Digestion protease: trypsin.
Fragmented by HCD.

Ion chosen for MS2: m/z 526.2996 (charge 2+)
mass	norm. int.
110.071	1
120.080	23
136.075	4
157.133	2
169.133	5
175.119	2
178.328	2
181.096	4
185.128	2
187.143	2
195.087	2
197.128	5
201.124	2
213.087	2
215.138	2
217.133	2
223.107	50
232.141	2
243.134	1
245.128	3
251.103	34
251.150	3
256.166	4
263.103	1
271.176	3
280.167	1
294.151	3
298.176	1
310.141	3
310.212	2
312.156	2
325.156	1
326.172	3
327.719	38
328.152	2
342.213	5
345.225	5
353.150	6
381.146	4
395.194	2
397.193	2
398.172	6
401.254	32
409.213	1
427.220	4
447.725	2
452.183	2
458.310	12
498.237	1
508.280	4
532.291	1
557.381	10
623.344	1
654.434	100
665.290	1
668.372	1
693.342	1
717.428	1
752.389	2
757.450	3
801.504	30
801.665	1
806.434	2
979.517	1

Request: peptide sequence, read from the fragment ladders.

The precursor appears at m/z 526.2996 with charge 2+; its neutral mass is 1050.585 Da.

With water plus a proton (19.018) as the starting point, the y ladder from the C-terminus reads:
y1 175.119: +156.101 = R
y2 232.141: +57.022 = G
y3 345.225: +113.084 = L/I
y4 458.310: +113.085 = L/I
y5 557.381: +99.071 = V
y6 654.434: +97.053 = P
y7 801.504: +147.070 = F
MH+ minus the last y ion: 250.09 = perhaps S + Y (order unknown)

Take a proton (1.007) as the start and read the b series from the N-terminus:
b2 251.103: +250.096 = perhaps S + Y (order unknown)
b3 398.172: +147.069 = F

From these steps alone: {250.096}FPVLLGR. Each L may be isoleucine.

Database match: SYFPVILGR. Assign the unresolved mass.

SY accounts for the 250.096 gap (calc. 250.095).
Its calculated mass is 1050.586 Da, and the precursor gives 1050.585.

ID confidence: 0.99
Identified fragments: {"175.119": "y1", "232.141": "y2", "345.225": "y3", "458.310": "y4", "557.381": "y5", "654.434": "y6", "327.719": "y6(2+)", "801.504": "y7", "401.254": "y7(2+)", "251.103": "b2", "398.172": "b3", "223.107": "a2", "169.133": "internal PV-CO", "197.128": "internal PV", "217.133": "internal FP-CO", "245.128": "internal FP", "310.212": "internal PVI", "120.080": "imm F", "136.075": "imm Y"}